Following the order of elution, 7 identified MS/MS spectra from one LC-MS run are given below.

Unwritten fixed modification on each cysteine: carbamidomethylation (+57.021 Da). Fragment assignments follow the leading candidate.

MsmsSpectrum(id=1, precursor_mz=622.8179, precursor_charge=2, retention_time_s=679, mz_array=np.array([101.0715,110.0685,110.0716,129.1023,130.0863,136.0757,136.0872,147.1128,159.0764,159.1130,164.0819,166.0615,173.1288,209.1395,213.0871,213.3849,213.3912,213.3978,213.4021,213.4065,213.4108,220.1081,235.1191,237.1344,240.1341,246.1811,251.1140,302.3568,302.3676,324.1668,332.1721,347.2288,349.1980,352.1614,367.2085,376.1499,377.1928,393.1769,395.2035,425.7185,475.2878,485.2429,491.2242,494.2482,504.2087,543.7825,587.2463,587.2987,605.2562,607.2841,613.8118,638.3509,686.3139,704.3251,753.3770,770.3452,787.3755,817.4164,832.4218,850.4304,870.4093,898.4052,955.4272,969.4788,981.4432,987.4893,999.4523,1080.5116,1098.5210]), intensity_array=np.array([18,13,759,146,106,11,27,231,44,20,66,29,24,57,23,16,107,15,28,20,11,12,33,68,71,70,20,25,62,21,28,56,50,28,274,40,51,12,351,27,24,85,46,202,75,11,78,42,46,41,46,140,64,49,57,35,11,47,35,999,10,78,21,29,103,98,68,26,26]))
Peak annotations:
147.1128	y1
246.1811	y2
347.2288	y3
475.2878	y4
638.3509	y5
753.3770	y6
377.1928	y6^2+
850.4304	y7
425.7185	y7^2+
987.4893	y8
494.2482	y8^2+
543.7825	y9^2+
587.2987	y10^2+
159.0764	b2
395.2035	b4
607.2841	b6
770.3452	b7
898.4052	b8
999.4523	b9
1098.5210	b10
129.1023	y1-H2O
130.0863	y1-NH3
832.4218	y7-H2O
969.4788	y8-H2O
485.2429	y8-H2O^2+
240.1341	b3-H2O
981.4432	b9-H2O
491.2242	b9-H2O^2+
1080.5116	b10-H2O
367.2085	a4
870.4093	a8
613.8118	p-H2O^2+
209.1395	VH-CO internal
213.0871	PD internal
235.1191	HP internal
237.1344	VH internal
324.1668	SVH internal
376.1499	PDY internal
393.1769	YQT internal
504.2087	PDYQ internal
605.2562	PDYQT internal
704.3251	PDYQTV internal
101.0715	Q immonium
110.0716	H immonium
136.0757	Y immonium
First choice: ASVHPDYQTVK
Probability: 99%
Other candidates: n/a
Cleavages seen: 10 of 10
Protein's organism: Legionella pneumophila

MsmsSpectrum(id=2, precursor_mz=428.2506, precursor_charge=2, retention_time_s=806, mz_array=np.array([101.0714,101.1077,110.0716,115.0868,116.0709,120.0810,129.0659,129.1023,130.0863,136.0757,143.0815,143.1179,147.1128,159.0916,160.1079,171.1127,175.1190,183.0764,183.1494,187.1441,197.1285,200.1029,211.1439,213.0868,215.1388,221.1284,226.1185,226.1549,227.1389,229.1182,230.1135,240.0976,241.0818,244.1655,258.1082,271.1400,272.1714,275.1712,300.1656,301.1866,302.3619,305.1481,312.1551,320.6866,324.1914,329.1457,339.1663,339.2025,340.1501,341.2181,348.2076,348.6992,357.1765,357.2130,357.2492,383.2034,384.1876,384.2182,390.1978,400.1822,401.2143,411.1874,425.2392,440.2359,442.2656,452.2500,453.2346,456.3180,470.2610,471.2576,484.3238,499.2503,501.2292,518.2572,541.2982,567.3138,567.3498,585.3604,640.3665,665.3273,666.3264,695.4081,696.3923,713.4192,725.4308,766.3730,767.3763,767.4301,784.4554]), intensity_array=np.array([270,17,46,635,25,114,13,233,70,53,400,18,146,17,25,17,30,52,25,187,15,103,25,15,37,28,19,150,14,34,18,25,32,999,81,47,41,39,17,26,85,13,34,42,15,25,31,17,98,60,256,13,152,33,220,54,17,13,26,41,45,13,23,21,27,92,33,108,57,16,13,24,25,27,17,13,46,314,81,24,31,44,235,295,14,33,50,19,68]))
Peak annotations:
147.1128	y1
244.1655	y2
357.2492	y3
456.3180	y4
585.3604	y5
713.4192	y6
357.2130	y6^2+
784.4554	y7
143.0815	b2
271.1400	b3
400.1822	b4
499.2503	b5
129.1023	y1-H2O
130.0863	y1-NH3
226.1549	y2-H2O
227.1389	y2-NH3
567.3498	y5-H2O
695.4081	y6-H2O
696.3923	y6-NH3
348.2076	y6-H2O^2+
348.6992	y6-NH3^2+
767.4301	y7-NH3
384.2182	y7-NH3^2+
115.0868	a2
471.2576	a5
183.1494	LP-CO internal
200.1029	AQ internal
211.1439	LP internal
229.1182	EV internal
230.1135	QE-CO internal
240.0976	QE-H2O internal
258.1082	QE internal
329.1457	AQE internal
339.1663	QEV-H2O internal
357.1765	QEV internal
470.2610	QEVL internal
101.0714	Q immonium
101.1077	K immonium
First choice: AAQEVLPK
Probability: 99%
Other candidates: n/a
Cleavages seen: 7 of 7

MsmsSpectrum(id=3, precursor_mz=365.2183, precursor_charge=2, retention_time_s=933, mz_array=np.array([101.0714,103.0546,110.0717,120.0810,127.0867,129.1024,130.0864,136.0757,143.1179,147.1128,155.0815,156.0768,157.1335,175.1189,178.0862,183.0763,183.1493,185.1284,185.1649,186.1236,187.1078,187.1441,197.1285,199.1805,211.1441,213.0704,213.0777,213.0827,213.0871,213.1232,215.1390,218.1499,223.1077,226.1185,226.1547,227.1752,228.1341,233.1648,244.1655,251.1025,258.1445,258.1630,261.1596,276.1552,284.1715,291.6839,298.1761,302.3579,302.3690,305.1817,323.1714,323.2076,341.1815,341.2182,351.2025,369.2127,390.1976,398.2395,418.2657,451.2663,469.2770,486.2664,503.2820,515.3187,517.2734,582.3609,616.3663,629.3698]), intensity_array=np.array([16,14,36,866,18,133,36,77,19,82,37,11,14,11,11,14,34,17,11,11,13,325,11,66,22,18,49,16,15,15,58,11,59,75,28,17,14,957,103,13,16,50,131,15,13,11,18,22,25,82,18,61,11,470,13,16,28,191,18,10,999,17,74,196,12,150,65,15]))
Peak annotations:
147.1128	y1
244.1655	y2
341.2182	y3
398.2395	y4
469.2770	y5
582.3609	y6
291.6839	y6^2+
261.1596	b2
486.2664	b5
129.1024	y1-H2O
130.0864	y1-NH3
226.1547	y2-H2O
323.2076	y3-H2O
233.1648	a2
127.0867	GP-CO internal
155.0815	GP internal
157.1335	IA-CO internal
185.1284	IA internal
226.1185	AGP internal
323.1714	AGPP internal
120.0810	F immonium
First choice: FIAGPPK
Probability: 99%
Other candidates: n/a
Cleavages seen: 6 of 6

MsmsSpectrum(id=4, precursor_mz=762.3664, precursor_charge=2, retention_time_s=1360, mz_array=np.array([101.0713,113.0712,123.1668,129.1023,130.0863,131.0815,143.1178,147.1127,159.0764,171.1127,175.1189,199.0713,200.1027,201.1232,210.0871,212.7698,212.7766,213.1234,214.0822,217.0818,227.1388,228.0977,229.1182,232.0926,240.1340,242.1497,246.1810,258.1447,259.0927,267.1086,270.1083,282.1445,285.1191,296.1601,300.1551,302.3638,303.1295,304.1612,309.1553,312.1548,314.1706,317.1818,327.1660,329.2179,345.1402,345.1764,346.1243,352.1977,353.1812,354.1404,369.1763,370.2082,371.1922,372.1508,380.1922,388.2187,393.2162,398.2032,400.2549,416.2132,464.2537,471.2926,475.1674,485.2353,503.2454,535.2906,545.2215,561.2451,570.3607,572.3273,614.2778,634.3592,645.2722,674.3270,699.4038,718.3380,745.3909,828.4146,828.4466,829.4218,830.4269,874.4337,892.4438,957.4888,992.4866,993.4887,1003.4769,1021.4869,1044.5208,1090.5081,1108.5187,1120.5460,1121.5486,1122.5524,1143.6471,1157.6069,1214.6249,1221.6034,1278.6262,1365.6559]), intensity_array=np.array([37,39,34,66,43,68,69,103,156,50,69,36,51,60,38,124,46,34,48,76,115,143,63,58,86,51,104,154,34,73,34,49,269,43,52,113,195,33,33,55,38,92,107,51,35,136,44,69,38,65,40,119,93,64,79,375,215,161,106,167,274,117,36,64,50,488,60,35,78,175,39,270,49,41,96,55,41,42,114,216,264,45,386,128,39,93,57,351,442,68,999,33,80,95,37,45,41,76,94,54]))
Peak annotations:
147.1127	y1
246.1810	y2
393.2162	y3
464.2537	y4
535.2906	y5
634.3592	y6
892.4438	y8
1021.4869	y9
1108.5187	y10
1221.6034	y11
1278.6262	y12
1365.6559	y13
159.0764	b2
303.1295	b4
416.2132	b5
503.2454	b6
129.1023	y1-H2O
130.0863	y1-NH3
329.2179	y3-CH4SO
400.2549	y4-CH4SO
471.2926	y5-CH4SO
570.3607	y6-CH4SO
699.4038	y7-CH4SO
745.3909	y7-H2O
828.4466	y8-CH4SO
874.4337	y8-H2O
957.4888	y9-CH4SO
1003.4769	y9-H2O
1044.5208	y10-CH4SO
1090.5081	y10-H2O
1157.6069	y11-CH4SO
1214.6249	y12-CH4SO
674.3270	y13-H2O^2+
718.3380	y14-NH3^2+
228.0977	b3-H2O
285.1191	b4-H2O
398.2032	b5-H2O
485.2353	b6-H2O
614.2778	b7-H2O
131.0815	a2
388.2187	a5
143.1178	GL-CO internal
171.1127	GL internal
199.0713	SE-H2O internal
201.1232	LS internal
214.0822	SSG-H2O internal
217.0818	SE internal
229.1182	EV internal
232.0926	SSG internal
240.1340	SGL-H2O internal
242.1497	VAA internal
258.1447	SGL internal
259.0927	EE internal
282.1445	EVA-H2O internal
300.1551	EVA internal
345.1764	SSGL internal
346.1243	SEE internal
371.1922	EVAA internal
475.1674	SEEE internal
First choice: ASSGLSEEEVAAM(ox)VK
Probability: 99%
Other candidates: n/a
Cleavages seen: 12 of 14
Protein's organism: Legionella pneumophila

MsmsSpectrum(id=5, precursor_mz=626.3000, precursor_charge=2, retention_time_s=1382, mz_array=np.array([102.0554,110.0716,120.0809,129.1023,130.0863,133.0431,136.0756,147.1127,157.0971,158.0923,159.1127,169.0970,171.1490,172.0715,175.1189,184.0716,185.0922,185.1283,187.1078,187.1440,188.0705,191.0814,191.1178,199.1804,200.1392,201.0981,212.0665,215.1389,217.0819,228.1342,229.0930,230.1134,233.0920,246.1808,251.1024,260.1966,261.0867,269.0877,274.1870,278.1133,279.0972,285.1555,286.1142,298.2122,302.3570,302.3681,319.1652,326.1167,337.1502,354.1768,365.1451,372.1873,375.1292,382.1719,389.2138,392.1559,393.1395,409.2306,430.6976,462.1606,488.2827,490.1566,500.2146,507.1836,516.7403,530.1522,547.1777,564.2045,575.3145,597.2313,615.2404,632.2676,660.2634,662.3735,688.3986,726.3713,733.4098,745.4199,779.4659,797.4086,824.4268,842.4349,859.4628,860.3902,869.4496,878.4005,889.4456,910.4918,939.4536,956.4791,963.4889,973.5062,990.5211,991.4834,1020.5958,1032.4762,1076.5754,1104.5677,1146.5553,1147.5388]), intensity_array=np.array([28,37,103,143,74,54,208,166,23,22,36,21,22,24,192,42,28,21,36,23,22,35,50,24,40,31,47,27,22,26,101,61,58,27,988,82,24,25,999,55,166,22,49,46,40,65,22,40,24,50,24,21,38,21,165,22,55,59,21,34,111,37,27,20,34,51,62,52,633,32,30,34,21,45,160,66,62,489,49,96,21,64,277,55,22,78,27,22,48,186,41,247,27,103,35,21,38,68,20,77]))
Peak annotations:
175.1189	y1
274.1870	y2
389.2138	y3
488.2827	y4
575.3145	y5
688.3986	y6
745.4199	y7
859.4628	y8
973.5062	y9
279.0972	b2
393.1395	b3
507.1836	b4
564.2045	b5
158.0923	y1-NH3
372.1873	y3-NH3
842.4349	y8-NH3
956.4791	y9-NH3
261.0867	b2-H2O
375.1292	b3-H2O
490.1566	b4-NH3
547.1777	b5-NH3
660.2634	b6-NH3
251.1024	a2
365.1451	a3
159.1127	SV-CO internal
169.0970	SV-H2O internal
172.0715	NG internal
187.1078	SV internal
201.0981	NN-CO internal
229.0930	NN internal
278.1133	YN internal
285.1555	NGL internal
286.1142	NNG internal
392.1559	YNN internal
136.0756	Y immonium
First choice: DYNNGLSVDVR
Probability: 99%
Other candidates: n/a
Cleavages seen: 9 of 10

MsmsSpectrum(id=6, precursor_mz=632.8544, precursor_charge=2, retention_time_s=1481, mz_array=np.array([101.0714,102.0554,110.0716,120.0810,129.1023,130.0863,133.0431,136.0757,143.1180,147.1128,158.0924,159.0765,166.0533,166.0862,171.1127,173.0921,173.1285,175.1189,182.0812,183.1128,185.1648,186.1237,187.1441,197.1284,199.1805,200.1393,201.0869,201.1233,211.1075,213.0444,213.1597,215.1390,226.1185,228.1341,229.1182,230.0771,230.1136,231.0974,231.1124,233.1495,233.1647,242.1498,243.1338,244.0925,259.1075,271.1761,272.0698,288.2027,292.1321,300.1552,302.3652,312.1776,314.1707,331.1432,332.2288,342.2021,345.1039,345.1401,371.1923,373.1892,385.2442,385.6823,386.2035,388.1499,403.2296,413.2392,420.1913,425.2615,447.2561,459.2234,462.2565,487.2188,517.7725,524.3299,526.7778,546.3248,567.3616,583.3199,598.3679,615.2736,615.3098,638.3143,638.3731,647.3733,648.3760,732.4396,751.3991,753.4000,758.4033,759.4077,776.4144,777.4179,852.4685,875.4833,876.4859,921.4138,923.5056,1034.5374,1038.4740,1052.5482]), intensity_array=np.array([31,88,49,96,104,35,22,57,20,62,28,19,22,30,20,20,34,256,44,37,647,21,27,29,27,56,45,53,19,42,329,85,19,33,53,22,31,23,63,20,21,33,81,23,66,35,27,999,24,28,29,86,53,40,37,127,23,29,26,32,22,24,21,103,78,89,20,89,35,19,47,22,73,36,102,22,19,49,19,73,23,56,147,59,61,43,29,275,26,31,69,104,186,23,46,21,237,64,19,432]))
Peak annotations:
175.1189	y1
312.1776	y2
425.2615	y3
524.3299	y4
638.3731	y5
753.4000	y6
852.4685	y7
923.5056	y8
462.2565	y8^2+
1052.5482	y9
526.7778	y9^2+
583.3199	y10^2+
213.1597	b2
342.2021	b3
413.2392	b4
158.0924	y1-NH3
1034.5374	y9-H2O
517.7725	y9-H2O^2+
185.1648	a2
385.2442	a4
143.1180	AV-CO internal
171.1127	AV internal
173.0921	EA-CO internal
201.0869	EA internal
215.1390	IE-CO internal
230.0771	DN internal
243.1338	IE internal
300.1552	EAV internal
314.1707	IEA internal
102.0554	E immonium
110.0716	H immonium
First choice: VIEAVDNVLHR
Probability: 99%
Other candidates: n/a
Cleavages seen: 10 of 10
Protein's organism: Legionella pneumophila

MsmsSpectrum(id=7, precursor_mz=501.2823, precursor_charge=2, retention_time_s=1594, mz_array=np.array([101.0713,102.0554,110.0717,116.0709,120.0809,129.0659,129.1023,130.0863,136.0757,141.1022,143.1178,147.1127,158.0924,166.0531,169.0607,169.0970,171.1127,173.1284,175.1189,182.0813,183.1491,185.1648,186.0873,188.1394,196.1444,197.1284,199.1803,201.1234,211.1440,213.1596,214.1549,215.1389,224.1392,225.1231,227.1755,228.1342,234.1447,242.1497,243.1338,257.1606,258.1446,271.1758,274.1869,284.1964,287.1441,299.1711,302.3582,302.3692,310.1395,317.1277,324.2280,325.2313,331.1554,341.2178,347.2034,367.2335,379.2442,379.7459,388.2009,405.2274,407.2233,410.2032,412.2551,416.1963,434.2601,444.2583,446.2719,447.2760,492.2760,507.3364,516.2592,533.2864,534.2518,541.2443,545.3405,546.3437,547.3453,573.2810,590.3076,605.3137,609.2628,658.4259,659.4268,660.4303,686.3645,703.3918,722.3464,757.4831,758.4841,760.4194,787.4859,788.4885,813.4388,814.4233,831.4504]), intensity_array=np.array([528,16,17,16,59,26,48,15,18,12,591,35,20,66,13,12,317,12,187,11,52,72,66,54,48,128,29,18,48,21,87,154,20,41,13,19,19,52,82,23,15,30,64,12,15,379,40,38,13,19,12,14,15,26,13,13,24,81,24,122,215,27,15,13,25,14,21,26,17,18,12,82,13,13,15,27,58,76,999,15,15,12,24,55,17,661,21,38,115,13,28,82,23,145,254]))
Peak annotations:
175.1189	y1
274.1869	y2
405.2274	y3
533.2864	y4
590.3076	y5
703.3918	y6
831.4504	y7
171.1127	b2
299.1711	b3
412.2551	b4
158.0924	y1-NH3
257.1606	y2-NH3
388.2009	y3-NH3
516.2592	y4-NH3
573.2810	y5-NH3
287.1441	y5-NH3^2+
686.3645	y6-NH3
814.4233	y7-NH3
143.1178	a2
271.1758	a3
492.2760	p-H2O^2+
186.0873	GQ internal
214.1549	LQ-CO internal
242.1497	LQ internal
317.1277	GQM internal
416.1963	GQMV internal
101.0713	Q immonium
First choice: GLQIGQMVR
Probability: 99%
Other candidates: n/a
Cleavages seen: 7 of 8
Protein's organism: Legionella pneumophila

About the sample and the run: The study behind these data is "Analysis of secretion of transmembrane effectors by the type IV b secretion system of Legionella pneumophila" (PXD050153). The sample was prepared from Legionella pneumophila. The study asks how transmembrane-domain effectors of Legionella pneumophila are secreted by the type IVb (Dot/Icm) secretion system. Bacterial crude membranes were separated on a sucrose density gradient into 12 fractions, and fractions were analysed by in-gel digestion and LC-MS/MS to profile effector localisation. Some inner membrane samples were urea-extracted before analysis. Protein digestion was performed with trypsin. Note that the data were acquired on Q Exactive with HCD fragmentation.